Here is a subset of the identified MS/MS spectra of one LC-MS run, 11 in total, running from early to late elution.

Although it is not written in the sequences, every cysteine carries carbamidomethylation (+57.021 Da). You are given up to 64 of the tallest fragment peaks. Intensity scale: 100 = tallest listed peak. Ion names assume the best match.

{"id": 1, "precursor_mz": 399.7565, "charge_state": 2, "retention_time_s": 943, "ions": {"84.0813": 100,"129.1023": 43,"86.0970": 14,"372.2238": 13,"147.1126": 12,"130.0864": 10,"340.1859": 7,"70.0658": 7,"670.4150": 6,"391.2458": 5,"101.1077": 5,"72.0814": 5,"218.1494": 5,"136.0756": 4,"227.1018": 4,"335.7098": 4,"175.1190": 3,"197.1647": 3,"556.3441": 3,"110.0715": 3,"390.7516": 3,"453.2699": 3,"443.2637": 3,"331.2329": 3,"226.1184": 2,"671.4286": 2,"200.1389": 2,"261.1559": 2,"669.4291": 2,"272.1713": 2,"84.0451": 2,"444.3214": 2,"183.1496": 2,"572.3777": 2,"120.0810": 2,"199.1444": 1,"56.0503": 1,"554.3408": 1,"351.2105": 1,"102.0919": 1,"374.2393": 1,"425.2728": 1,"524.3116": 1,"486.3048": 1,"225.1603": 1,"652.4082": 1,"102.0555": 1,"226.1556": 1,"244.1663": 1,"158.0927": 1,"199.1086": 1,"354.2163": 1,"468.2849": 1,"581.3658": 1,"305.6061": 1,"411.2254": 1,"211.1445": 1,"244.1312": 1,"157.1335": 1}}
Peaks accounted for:
147.1126	y1
218.1494	y2
331.2329	y3
444.3214	y4
670.4150	y6
335.7098	y6²⁺
226.1556	b2
468.2849	b4
581.3658	b5
652.4082	b6
129.1023	y1-H2O
130.0864	y1-NH3
200.1389	y2-H2O
556.3441	y5-NH3
101.1077	a1
390.7516	parent-H2O²⁺
391.2458	parent-NH3²⁺
340.1859	internal PEI
453.2699	internal PEIL
524.3116	internal PEILA
70.0658	imm P
84.0451	imm E-H2O
84.0813	imm K-NH3
86.0970	imm L/I
102.0555	imm E
ID: KPEILAK
Match confidence: 99%
Modified residues: none
Intensity explained: 76%
Order not shown by the fragments: none

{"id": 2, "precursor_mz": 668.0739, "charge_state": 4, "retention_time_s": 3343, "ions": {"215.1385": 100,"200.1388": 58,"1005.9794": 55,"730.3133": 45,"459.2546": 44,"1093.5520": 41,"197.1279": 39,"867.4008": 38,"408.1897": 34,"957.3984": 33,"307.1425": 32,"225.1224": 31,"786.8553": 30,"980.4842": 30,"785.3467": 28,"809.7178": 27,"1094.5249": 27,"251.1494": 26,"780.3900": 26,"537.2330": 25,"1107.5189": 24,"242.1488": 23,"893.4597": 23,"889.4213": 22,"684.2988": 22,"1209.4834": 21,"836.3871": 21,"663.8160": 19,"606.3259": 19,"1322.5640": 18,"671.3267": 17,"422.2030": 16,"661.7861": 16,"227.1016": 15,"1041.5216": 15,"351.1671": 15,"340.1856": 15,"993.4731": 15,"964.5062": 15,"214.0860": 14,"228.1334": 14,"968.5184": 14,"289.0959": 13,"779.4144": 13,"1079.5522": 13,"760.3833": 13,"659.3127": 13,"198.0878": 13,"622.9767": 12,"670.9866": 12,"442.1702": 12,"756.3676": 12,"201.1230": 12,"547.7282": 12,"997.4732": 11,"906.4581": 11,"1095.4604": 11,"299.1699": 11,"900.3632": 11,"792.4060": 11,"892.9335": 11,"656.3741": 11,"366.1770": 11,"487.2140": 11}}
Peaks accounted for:
307.1425	y2
408.1897	y3
537.2330	y4
684.2988	y5
785.3467	y6
900.3632	y7
957.3984	y8
547.7282	y9²⁺
1209.4834	y10
1322.5640	y11
661.7861	y11²⁺
730.3133	y12²⁺
487.2140	y12³⁺
786.8553	y13²⁺
836.3871	y14²⁺
892.9335	y15²⁺
1005.9794	y17²⁺
670.9866	y17³⁺
809.7178	y21³⁺
659.3127	b6
756.3676	b7
997.4732	y17-NH3²⁺
225.1224	b2-H2O
442.1702	b4-H2O
867.4008	b8-H2O
980.4842	b9-H2O
1079.5522	b10-H2O
779.4144	b14-H2O²⁺
215.1385	a2
663.8160	parent-NH3⁴⁺
200.1388	internal AK
227.1016	internal PE
251.1494	internal LH
289.0959	internal GCA
340.1856	internal PEI
366.1770	internal HLD
671.3267	y17³⁺ 13C
ID: ELGCAKPEIVLHLDHGDTFETCK
Match confidence: 99%
Modified residues: only the fixed ones
Intensity explained: 64%
Order not shown by the fragments: E1-L2, G3-K6, C22-K23

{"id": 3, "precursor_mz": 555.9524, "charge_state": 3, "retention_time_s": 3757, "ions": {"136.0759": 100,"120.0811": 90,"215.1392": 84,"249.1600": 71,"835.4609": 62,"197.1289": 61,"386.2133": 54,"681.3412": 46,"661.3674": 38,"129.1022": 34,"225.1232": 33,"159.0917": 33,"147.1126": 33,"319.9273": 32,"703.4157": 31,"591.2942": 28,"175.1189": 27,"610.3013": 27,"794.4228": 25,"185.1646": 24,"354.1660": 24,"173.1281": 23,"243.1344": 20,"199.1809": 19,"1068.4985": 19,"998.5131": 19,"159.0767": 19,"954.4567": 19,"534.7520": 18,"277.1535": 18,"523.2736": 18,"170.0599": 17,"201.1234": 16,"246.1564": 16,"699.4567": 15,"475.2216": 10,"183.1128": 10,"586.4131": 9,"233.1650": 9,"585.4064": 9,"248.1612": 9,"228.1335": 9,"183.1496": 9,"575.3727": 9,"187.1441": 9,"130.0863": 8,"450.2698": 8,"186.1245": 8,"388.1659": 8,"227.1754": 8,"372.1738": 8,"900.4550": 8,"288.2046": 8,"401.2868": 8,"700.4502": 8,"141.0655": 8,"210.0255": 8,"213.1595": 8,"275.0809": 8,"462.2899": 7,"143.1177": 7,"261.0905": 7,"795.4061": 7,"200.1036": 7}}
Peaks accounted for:
175.1189	y1
386.2133	y3
523.2736	y4
610.3013	y5
681.3412	y6
794.4228	y7
954.4567	y8
1068.4985	y9
534.7520	y9²⁺
591.2942	y10²⁺
243.1344	b2
372.1738	b3
225.1232	b2-H2O
354.1660	b3-H2O
215.1392	a2
388.1659	internal LNC
ID: ELELLNCLASHPNR
Match confidence: 99%
Modified residues: only the fixed ones
Intensity explained: 32%
Order not shown by the fragments: E1-L2, P12-N13

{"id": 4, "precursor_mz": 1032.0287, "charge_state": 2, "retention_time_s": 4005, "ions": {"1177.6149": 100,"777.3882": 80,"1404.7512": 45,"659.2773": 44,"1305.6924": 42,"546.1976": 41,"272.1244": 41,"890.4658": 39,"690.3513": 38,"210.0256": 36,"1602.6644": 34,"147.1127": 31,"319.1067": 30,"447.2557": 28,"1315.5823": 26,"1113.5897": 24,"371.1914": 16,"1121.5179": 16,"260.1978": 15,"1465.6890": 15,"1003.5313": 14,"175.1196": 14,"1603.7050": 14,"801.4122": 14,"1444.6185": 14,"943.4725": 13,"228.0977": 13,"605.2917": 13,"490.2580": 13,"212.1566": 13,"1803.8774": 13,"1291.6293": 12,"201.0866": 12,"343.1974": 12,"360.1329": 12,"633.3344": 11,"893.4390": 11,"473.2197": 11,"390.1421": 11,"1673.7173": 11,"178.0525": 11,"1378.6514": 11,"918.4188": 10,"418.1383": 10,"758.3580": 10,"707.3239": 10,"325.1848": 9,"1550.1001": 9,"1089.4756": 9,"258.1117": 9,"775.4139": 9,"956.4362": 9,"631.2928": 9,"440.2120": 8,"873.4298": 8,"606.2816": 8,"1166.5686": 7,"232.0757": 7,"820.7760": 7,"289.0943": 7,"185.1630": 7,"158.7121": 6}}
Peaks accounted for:
147.1127	y1
260.1978	y2
490.2580	y4
775.4139	y7
1177.6149	y11
1305.6924	y12
1404.7512	y13
258.1117	b3
418.1383	b4
546.1976	b5
659.2773	b6
758.3580	b7
1803.8774	b17
473.2197	y4-NH3
893.4390	b17-H2O²⁺
390.1421	a4
360.1329	internal ACQ
ID: ADACQIVKPAFSLTADDIK
Match confidence: 99%
Modified residues: only the fixed ones
Intensity explained: 36%
Order not shown by the fragments: A1-A3, P9-S12, L13-A15

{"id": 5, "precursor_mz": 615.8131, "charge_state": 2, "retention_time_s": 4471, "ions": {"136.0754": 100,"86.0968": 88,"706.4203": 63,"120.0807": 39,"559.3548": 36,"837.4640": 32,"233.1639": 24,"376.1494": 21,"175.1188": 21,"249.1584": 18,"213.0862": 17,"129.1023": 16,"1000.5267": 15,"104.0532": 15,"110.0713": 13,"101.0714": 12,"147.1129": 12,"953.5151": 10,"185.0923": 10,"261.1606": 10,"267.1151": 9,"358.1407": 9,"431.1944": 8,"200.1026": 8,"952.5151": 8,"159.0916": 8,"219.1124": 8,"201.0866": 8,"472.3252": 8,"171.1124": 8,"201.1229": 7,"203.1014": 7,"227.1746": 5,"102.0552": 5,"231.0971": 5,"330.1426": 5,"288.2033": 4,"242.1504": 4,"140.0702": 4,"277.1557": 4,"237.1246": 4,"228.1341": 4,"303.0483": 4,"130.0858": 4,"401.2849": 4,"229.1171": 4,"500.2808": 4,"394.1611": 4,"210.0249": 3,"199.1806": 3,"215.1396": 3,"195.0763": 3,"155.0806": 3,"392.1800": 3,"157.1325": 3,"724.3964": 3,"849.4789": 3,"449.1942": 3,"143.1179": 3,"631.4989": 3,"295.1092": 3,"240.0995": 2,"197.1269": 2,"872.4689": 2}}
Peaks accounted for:
175.1188	y1
288.2033	y2
401.2849	y3
472.3252	y4
559.3548	y5
706.4203	y6
837.4640	y7
1000.5267	y8
231.0971	b2
394.1611	b3
213.0862	b2-H2O
376.1494	b3-H2O
102.0552	a1
203.1014	a2
199.1806	internal II-CO
227.1746	internal II
267.1151	internal YM-CO
295.1092	internal YM
86.0968	imm L/I
104.0532	imm M
120.0807	imm F
136.0754	imm Y
ID: ETYMFSAIIR
Match confidence: 99%
Modified residues: none
Intensity explained: 64%
Order not shown by the fragments: E1-T2

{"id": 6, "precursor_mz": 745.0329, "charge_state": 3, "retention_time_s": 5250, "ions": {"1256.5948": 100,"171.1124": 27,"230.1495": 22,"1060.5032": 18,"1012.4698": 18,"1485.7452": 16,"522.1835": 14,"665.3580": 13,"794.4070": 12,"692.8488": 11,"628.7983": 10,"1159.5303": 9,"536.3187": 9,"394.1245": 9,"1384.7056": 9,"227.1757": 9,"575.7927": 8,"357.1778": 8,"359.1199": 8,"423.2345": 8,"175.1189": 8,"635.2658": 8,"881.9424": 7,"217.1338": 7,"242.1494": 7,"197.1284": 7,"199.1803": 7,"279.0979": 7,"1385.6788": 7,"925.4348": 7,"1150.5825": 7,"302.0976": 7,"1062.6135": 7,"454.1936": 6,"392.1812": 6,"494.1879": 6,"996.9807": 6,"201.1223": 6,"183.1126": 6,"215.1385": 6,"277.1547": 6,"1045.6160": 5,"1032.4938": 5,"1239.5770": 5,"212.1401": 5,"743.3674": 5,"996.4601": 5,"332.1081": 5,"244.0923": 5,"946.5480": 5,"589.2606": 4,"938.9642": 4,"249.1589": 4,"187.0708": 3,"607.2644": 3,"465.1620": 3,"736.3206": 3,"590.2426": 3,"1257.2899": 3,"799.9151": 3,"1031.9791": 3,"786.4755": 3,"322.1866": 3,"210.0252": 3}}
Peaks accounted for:
175.1189	y1
322.1866	y2
423.2345	y3
536.3187	y4
665.3580	y5
794.4070	y6
925.4348	y7
1012.4698	y8
1159.5303	y9
1256.5948	y10
628.7983	y10²⁺
1384.7056	y11
692.8488	y11²⁺
1485.7452	y12
743.3674	y12²⁺
799.9151	y13²⁺
938.9642	y15²⁺
996.4601	y16²⁺
1031.9791	y17²⁺
1060.5032	y18²⁺
171.1124	b2
242.1494	b3
357.1778	b4
635.2658	b6
1239.5770	y10-NH3
454.1936	b5-H2O
187.0708	internal AD
197.1284	internal IT-H2O
212.1401	internal TK-H2O
215.1385	internal IT
230.1495	internal TK
244.0923	internal GAD
249.1589	internal YI-CO
277.1547	internal YI
279.0979	internal DY
302.0976	internal ADD
359.1199	internal GADD
392.1812	internal DYI
394.1245	internal DDY
465.1620	internal ADDY
ID: IGADDYITKPFSMEELTFR
Match confidence: 99%
Modified residues: none
Intensity explained: 76%
Order not shown by the fragments: D5-Y6

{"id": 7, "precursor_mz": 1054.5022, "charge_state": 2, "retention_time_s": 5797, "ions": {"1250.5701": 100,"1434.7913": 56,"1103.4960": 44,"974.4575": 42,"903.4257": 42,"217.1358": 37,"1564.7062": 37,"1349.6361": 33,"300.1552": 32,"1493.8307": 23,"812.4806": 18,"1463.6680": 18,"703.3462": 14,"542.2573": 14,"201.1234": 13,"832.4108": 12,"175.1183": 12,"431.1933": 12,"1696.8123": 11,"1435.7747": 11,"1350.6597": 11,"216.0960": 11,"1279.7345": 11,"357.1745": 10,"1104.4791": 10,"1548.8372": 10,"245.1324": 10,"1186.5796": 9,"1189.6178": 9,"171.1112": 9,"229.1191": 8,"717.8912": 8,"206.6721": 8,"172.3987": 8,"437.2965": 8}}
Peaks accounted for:
175.1183	y1
703.3462	y7
903.4257	y9
974.4575	y10
1103.4960	y11
1250.5701	y12
1349.6361	y13
1463.6680	y14
1564.7062	y15
245.1324	b2
431.1933	b4
217.1358	a2
171.1112	internal GL
216.0960	internal TN
300.1552	internal IEG
ID: MIEGLTNVFEAAENAANSAR
Match confidence: 90%
Modified residues: none
Intensity explained: 63%
Order not shown by the fragments: M1-I2, E3-G4, A12-E13, N14-A19

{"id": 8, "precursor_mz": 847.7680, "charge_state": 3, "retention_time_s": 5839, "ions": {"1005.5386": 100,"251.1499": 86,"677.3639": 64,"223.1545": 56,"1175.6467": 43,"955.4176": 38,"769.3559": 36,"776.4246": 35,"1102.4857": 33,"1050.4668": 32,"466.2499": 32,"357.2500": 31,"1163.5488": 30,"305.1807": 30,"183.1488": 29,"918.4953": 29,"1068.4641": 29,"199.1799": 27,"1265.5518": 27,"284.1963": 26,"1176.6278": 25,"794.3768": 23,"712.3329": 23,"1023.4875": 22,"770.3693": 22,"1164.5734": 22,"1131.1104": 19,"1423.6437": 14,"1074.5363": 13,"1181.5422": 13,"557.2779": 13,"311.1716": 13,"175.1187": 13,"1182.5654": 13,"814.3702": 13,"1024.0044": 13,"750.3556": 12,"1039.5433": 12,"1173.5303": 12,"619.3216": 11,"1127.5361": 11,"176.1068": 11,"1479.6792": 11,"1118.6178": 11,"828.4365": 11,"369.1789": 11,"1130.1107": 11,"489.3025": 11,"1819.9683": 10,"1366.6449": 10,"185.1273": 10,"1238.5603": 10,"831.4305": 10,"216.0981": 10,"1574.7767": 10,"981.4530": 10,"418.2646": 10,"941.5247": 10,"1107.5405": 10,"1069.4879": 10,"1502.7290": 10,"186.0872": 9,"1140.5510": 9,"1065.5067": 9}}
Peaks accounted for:
305.1807	y3
418.2646	y4
489.3025	y5
677.3639	y7
776.4246	y8
918.4953	y10
1005.5386	y11
1118.6178	y12
1175.6467	y13
251.1499	b2
619.3216	b6
750.3556	b7
981.4530	b10
1068.4641	b11
1181.5422	b12
1238.5603	b13
1366.6449	b14
1423.6437	b15
712.3329	b15²⁺
1050.4668	b11-H2O
1163.5488	b12-H2O
223.1545	a2
185.1273	internal AL
186.0872	internal GQ
ID: HIPGVDMSSGSLGQGISAAVGMALSAK
Match confidence: 99%
Modified residues: none
Intensity explained: 50%
Order not shown by the fragments: H1-I2, P3-D6, S8-G10, G21-M22, S25-K27

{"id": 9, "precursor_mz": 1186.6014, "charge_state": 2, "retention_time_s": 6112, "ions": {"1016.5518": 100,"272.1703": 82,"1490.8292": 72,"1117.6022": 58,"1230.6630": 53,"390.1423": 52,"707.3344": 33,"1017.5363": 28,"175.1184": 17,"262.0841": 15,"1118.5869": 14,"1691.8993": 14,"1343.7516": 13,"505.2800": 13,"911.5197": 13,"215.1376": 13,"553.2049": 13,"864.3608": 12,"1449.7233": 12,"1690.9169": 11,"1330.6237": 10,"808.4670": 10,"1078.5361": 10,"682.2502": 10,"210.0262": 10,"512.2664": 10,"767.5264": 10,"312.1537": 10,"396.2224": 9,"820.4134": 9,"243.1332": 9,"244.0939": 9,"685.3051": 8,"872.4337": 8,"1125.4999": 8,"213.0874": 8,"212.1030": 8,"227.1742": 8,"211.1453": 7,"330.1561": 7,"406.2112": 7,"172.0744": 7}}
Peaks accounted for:
406.2112	y3
505.2800	y4
707.3344	y6
820.4134	y7
1016.5518	y9
1117.6022	y10
1230.6630	y11
1343.7516	y12
1490.8292	y13
1690.9169	y15
262.0841	b2
390.1423	b3
553.2049	b4
682.2502	b5
864.3608	b7-H2O
1125.4999	b9-NH3
215.1376	internal LT
227.1742	internal IL
512.2664	internal PVLSD
ID: M(ox)NQYETVFILTPVLSDVQMK
Match confidence: 99%
Modified residues: oxidation on M1
Intensity explained: 61%
Order not shown by the fragments: M1-N2, T6-V7, P12-V13, S15-D16, Q18-K20

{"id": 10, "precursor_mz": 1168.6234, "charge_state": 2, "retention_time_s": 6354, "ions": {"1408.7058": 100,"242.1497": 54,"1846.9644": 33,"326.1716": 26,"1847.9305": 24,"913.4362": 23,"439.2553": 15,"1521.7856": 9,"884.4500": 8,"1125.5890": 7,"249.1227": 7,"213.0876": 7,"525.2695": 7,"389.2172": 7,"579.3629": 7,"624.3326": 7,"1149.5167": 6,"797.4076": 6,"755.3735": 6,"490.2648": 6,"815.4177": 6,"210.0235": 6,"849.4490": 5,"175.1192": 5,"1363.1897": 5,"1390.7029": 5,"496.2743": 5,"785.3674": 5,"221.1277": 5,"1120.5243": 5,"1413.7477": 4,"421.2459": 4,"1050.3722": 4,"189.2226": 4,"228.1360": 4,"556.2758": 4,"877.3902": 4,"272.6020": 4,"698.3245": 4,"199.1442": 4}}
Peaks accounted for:
525.2695	y4
624.3326	y5
755.3735	y6
913.4362	y8
1125.5890	y10
1408.7058	y13
1521.7856	y14
1846.9644	y17
242.1497	b2
389.2172	b3
490.2648	b4
815.4177	b7
1390.7029	y13-H2O
797.4076	b7-H2O
213.0876	internal PD
221.1277	internal FT-CO
249.1227	internal FT
326.1716	internal PDL
439.2553	internal PDLL
496.2743	internal PADVI
ID: IQFTPDLLPADVIGTMVYSQK
Match confidence: 90%
Modified residues: none
Intensity explained: 74%
Order not shown by the fragments: I1-Q2, P5-L7, P9-D11, V12-I13, G14-T15, Y18-K21

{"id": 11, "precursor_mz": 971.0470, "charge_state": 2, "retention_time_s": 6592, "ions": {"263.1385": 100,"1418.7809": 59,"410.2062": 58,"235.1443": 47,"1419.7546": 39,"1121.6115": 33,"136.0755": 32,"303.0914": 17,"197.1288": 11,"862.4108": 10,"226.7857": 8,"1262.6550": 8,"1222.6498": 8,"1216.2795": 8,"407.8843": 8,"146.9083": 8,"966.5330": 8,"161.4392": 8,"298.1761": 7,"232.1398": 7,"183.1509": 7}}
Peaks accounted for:
1121.6115	y9
1222.6498	y10
1418.7809	y12
263.1385	b2
410.2062	b3
235.1443	a2
197.1288	internal PV
298.1761	internal PVT
136.0755	imm Y
ID: VYFLPVTPFFVEEIIK
Match confidence: 90%
Modified residues: none
Intensity explained: 72%
Order not shown by the fragments: V1-Y2, P5-V6, P8-K16

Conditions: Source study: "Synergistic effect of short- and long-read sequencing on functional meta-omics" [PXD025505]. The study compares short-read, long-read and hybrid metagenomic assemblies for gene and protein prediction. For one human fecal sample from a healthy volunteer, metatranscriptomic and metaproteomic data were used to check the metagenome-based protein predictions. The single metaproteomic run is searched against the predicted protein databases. Proteins co-extracted from frozen feces (Qiagen AllPrep, APP buffer precipitation); 1 µg run into one SDS gel band, in-gel reduction, alkylation and trypsin digestion; nanoLC-MS/MS with a 120 min gradient on a Q Exactive HF, data-dependent top-10. Experimental condition: organism: human gut metagenome; material: feces; clinical group: healthy; extract: protein fraction from sequential DNA/RNA/protein extraction, in-gel tryptic digest. For digestion, trypsin was used. These spectra were measured on Q Exactive HF.